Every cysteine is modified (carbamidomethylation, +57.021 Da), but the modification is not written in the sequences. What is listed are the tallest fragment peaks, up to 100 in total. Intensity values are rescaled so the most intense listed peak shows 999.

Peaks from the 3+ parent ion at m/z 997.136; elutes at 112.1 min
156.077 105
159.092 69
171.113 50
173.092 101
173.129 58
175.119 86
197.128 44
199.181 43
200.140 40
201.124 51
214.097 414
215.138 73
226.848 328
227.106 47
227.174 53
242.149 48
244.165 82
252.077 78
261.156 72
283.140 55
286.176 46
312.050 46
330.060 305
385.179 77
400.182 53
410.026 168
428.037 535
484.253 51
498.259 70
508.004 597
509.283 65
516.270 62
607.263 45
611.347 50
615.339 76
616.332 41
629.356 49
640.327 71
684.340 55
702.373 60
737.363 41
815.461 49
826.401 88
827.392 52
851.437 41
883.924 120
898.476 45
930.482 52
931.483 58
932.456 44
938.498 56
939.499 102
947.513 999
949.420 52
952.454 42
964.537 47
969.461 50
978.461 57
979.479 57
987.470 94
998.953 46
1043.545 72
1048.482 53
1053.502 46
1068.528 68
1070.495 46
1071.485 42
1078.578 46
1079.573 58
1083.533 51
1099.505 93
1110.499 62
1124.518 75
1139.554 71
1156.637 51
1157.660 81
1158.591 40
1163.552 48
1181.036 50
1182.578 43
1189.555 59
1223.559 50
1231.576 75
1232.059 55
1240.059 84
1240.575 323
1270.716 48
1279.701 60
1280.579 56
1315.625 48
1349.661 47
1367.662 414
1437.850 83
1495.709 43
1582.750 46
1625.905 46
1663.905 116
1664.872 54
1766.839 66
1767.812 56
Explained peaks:
imm(W)	159.092
b2	173.092
y2	244.165
b3	286.176
PSSQ internal	400.182
b5-H2O	498.259
y5	509.283
b5	516.270
b6-H2O	611.347
b6	629.356
y6	640.327
y12 2+	684.340
y7	826.401
y16 2+	883.924
y8	939.499
y9	1068.528
y20 2+	1099.505
y10	1139.554
y21 2+	1181.036
b11	1223.559
y12-H2O	1349.661
y12	1367.662
y13	1495.709
y14	1582.750
y16	1766.839
First choice: TALTELYGMENPSSQPMAELWMGAHPK
Match probability: 0.99
Modifications: none; Calculated mass: 2988.3820 Da; Explained intensity: 21%; Backbone bonds with an ion: 16 of 26; Observed mass: 2988.386 Da; Residues whose order the peaks leave open: T1-A2, T4-E5, G8-N11, P12-S13, P16-M17, G23-H25, P26-K27

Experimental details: The sample was obtained from Escherichia coli. Experimental condition: material: cells. The digestion used trypsin. Fragmentation: HCD.